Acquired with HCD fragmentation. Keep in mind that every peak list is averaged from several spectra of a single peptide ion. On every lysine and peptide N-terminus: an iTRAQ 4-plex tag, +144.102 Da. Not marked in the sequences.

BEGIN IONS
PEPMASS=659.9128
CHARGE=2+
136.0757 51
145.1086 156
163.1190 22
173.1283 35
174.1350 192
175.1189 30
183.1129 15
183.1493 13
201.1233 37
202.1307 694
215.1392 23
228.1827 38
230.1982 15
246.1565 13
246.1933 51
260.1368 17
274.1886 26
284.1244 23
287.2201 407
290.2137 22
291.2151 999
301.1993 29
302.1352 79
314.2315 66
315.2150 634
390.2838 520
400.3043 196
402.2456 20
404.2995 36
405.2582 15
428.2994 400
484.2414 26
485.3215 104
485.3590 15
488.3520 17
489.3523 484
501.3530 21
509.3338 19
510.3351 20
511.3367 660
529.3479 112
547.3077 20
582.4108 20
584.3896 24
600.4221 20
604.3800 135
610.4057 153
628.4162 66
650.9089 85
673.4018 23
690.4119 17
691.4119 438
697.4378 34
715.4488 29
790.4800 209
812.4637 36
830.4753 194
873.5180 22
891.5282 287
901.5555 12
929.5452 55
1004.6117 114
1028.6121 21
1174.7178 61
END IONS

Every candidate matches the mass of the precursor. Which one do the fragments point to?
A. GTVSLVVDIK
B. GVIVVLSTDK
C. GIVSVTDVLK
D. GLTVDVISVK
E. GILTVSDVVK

Best fit: E
b and y ions that find a matching peak: 5 for A, 4 for B, 6 for C, 7 for D and 17 for E.

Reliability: very strong, 99%
Peak labels:
| m/z | ion |
|---|---|
| 145.1086 | intact tag |
| 173.1283 | internal TV-CO |
| 174.1350 | a1 |
| 183.1129 | internal TV-H2O |
| 201.1233 | internal TV |
| 202.1307 | b1 |
| 215.1392 | internal LT |
| 274.1886 | y1-NH3 |
| 284.1244 | internal VSD-H2O |
| 287.2201 | a2 |
| 291.2151 | y1 |
| 302.1352 | internal VSD |
| 315.2150 | b2 |
| 390.2838 | y2 |
| 400.3043 | a3 |
| 428.2994 | b3 |
| 489.3523 | y3 |
| 501.3530 | a4 |
| 511.3367 | b4-H2O |
| 529.3479 | b4 |
| 600.4221 | a5 |
| 604.3800 | y4 |
| 610.4057 | b5-H2O |
| 628.4162 | b5 |
| 650.9089 | precursor-H2O²⁺ |
| 673.4018 | y5-H2O |
| 691.4119 | y5 |
| 697.4378 | b6-H2O |
| 715.4488 | b6 |
| 790.4800 | y6 |
| 812.4637 | b7-H2O |
| 830.4753 | b7 |
| 873.5180 | y7-H2O |
| 891.5282 | y7 |
| 901.5555 | a8 |
| 929.5452 | b8 |
| 1004.6117 | y8 |
| 1028.6121 | b9 |